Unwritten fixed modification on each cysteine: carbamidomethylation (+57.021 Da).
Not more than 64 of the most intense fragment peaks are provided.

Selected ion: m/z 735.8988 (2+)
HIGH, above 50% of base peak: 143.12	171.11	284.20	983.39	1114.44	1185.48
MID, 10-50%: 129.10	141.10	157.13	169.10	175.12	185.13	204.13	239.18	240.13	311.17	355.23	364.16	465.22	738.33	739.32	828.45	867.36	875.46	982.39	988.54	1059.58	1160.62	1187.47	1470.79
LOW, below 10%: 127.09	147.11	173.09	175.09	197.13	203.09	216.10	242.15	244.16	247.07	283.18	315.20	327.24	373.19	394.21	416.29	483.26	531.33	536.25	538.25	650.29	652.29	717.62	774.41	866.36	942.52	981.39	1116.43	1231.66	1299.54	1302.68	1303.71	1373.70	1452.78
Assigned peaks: y_1 +R = 175.12, y_3 +LK = 416.29, y_4 +D = 531.33, y_6 +QD = 774.41, y_7 +T = 875.46, y_8 +L = 988.54, y_9 +A = 1059.58, y_10 +T = 1160.62, y_11 +A = 1231.66, b_2 +PA = 169.10, b_3 +A = 240.13, b_4 +A = 311.17, b_6 +TA = 483.26, b_5-H2O = 394.21, a_2 = 141.10, a_4 = 283.18, prec = 1470.79
Candidate peptides: {"PAAATALTQDDLKR": "confident"}
Modifications: none
Formula: C62H107N19O22
Bonds covered: 10 of 13
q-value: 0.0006
Source protein: ribose-5-phosphate isomerase (LOC100840549, I1H368)
Taxon: Brachypodium distachyon
Termini: one end was not made by the enzyme

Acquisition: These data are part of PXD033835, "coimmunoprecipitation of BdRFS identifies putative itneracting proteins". Organism of origin: Brachypodium distachyon. Recorded for this sample: material: leaf; health: healthy; extract: co-immunoprecipitation eluate, in-gel trypsin digest. The digesting enzyme was trypsin. MS/MS acquired on Q Exactive HF. Fragment m/z values are singly charged equivalents where a charge could be assigned, and as recorded otherwise.